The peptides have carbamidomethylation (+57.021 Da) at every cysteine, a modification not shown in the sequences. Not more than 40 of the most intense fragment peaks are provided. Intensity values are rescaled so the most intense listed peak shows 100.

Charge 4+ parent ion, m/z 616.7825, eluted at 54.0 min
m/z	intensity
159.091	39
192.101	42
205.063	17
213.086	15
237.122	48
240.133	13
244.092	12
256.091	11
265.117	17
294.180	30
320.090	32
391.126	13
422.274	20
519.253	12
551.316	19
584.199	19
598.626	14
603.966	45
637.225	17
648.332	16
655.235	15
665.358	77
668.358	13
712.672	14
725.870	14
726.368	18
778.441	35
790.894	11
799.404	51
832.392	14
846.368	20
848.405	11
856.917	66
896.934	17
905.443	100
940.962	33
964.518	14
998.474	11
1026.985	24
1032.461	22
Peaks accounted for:
159.091 W immonium
205.063 int. M[Oxidation]G
213.086 int. PD
237.122 a2
244.092 int. NE
265.117 b2
294.180 y2
320.090 int. M[Oxidation]GD
391.126 int. M[Oxidation]GDA
422.274 y3
519.253 int. NEKF
551.316 y4
584.199 b5
603.966 y14 3+
637.225 b6-H2O
648.332 y5-NH3
655.235 b6
665.358 y5
668.358 y10 2+
725.870 y11 2+
726.368 y11 2+ 13C
778.441 y6
790.894 y12-NH3 2+
799.404 y12 2+
848.405 y13-NH3 2+
856.917 y13 2+
896.934 y14-NH3 2+
905.443 y14 2+
940.962 y15 2+
964.518 y7
998.474 y16 2+
1026.985 y17 2+
Call: YTM[Oxidation]GDAPDFDRSQWLNEKFK, high, 99%
Modifications: oxidation on M3 | Elemental formula: C110H158N28O35S | Calculated mass: 2463.1165 Da | Mass error: -6.3 ppm | Matched intensity: 86% | Cleavages seen: 15 of 19 | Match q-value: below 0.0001 | Measured neutral mass: 2463.101 Da | Order not shown by the fragments: Y1-T2, R11-Q13, F19-K20

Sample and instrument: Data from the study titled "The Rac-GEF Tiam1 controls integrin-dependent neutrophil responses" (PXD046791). The sample material stems from Mus musculus. The proteins had been digested by trypsin. The instrument was Orbitrap Fusion Lumos, and the fragmentation method was HCD.